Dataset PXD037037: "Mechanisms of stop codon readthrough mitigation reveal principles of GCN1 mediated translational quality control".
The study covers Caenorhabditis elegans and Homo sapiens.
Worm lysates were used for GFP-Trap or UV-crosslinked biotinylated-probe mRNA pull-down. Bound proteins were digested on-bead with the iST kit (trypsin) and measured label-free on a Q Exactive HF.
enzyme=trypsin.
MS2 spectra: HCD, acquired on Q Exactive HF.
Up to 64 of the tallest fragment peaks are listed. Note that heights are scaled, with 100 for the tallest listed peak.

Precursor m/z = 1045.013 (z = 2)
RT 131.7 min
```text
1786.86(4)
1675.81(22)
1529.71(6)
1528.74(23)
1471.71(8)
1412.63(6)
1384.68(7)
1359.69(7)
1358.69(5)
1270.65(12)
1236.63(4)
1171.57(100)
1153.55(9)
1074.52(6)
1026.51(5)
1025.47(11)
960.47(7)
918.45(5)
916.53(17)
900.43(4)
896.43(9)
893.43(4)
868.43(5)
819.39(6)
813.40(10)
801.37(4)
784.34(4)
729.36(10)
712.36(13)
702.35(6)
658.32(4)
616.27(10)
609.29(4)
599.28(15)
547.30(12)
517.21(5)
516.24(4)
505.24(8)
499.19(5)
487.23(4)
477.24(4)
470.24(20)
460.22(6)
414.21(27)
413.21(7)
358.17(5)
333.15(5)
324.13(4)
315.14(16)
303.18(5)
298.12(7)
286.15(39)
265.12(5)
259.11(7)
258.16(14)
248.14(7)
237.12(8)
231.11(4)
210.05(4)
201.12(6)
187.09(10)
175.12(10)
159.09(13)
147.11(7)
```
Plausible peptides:
  VWQFGSNVPNFTLEGHEK (0.99)
Modified residues: none
Formula: C96H137N25O28
Monoisotopic mass: 2088.0065 Da
Explained intensity: 66%
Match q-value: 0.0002
Species: Caenorhabditis elegans
Neutral mass: 2088.011 Da
Interpreted peaks: y1 at 147.11 | y3 at 413.21 | y4 at 470.24 | y5 at 599.28 | y6 at 712.36 | y7 at 813.40 | y8 at 960.47 | y9 at 1074.52 | y10 at 1171.57 | y11 at 1270.65 | y12 at 1384.68 | y13 at 1471.71 | y14 at 1528.74 | y15 at 1675.81 | b2 at 286.15 | b3 at 414.21 | b8 at 918.45 | y10-H2O at 1153.55 | y16-NH3 at 1786.86 | y16-H2O^2 at 893.43 | b7-H2O at 801.37 | b8-H2O at 900.43 | a2 at 258.16 | GSN internal at 259.11 | WQ internal at 315.14 | EGH internal at 324.13 | QFG internal at 333.15 | GSNV internal at 358.17 | PNFT internal at 460.22 | PNFTLE internal at 702.35 | imm W at 159.09